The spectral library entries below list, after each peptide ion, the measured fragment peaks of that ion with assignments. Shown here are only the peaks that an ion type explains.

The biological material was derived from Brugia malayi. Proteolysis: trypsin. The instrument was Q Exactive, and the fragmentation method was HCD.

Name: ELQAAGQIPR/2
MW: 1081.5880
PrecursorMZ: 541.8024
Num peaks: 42
101.071 84 Imm-Q
102.055 12 a1
112.087 9 Imm-R-NH3
115.087 17 int. AA-CO
129.066 34 int. AG
143.082 18 int. AA
157.108 3 y1-H2O
158.092 14 y1-NH3
172.108 9 int. QA-CO
175.119 41 y1
186.087 32 int. GQ
200.103 14 int. QA
214.155 3 int. LQ-CO
215.139 76 a2
225.123 41 b2-H2O
242.150 18 int. LQ
243.134 10 b2
254.161 5 y2-H2O
255.145 59 y2-NH3
257.124 27 int. AGQ
272.172 81 y2
299.171 3 int. GQI
328.161 18 int. QAAG
353.182 69 b3-H2O
368.229 6 y3-NH3
371.192 10 b3
385.256 19 y3
396.222 4 int. GQIP
420.739 5 y8++
424.219 26 b4-H2O
442.228 4 b4
495.255 7 b5-H2O
496.288 4 y4-NH3
513.270 3 b5
513.315 9 y4
552.276 4 b6-H2O
553.311 6 y5-NH3
570.336 93 y5
641.372 84 y6
712.410 100 y7
823.440 11 y8-NH3
840.468 36 y8
Confidence: 99%

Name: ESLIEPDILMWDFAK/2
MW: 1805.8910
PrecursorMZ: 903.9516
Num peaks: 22
102.055 27 a1
104.053 13 Imm-M
120.081 100 Imm-F
129.102 34 y1-H2O
130.086 36 y1-NH3
147.113 34 y1
159.091 22 Imm-W
189.087 8 a2
199.071 35 b2-H2O
200.139 9 y2-H2O
201.123 40 y2-NH3
217.081 13 b2
312.154 30 b3-H2O
326.170 23 int. PDI
330.165 23 b3
425.239 10 b4-H2O
572.293 8 b5
666.322 8 y5
797.360 9 y6
910.453 8 y7
1235.611 45 y10
1364.651 24 y11
Confidence: 99%

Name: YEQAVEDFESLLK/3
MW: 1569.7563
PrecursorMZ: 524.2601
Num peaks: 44
101.071 11 Imm-Q
102.055 11 Imm-E
120.080 100 Imm-F
129.102 15 y1-H2O
130.086 14 y1-NH3
136.075 37 Imm-Y
143.117 6 int. AV-CO
147.112 16 y1
171.112 3 int. AV
173.127 8 int. SL-CO
183.112 2 int. SL-H2O
187.143 7 y3++
199.070 6 int. ES-H2O
200.101 4 int. QA
201.122 7 int. SL
217.080 3 int. ES
227.064 4 int. ED-H2O
229.117 4 int. VE
235.106 11 int. DF-CO
240.096 6 int. EQ-H2O
245.075 3 int. ED
249.121 4 int. FE-CO
258.107 4 int. EQ
260.195 8 y2
263.101 4 int. DF
265.116 7 a2
277.116 5 int. FE
293.110 7 b2
311.133 2 int. EQA-H2O
329.143 2 int. EQA
346.137 4 int. FES-H2O
364.148 3 int. FES
421.169 12 b3
426.231 2 y7++
460.309 8 y4
464.211 3 a4
492.207 10 b4
571.343 3 y5-H2O
589.352 10 y5
591.275 2 b5
736.418 5 y6
851.443 6 y7
962.475 3 y8-H2O
980.481 3 y8
Confidence: 99%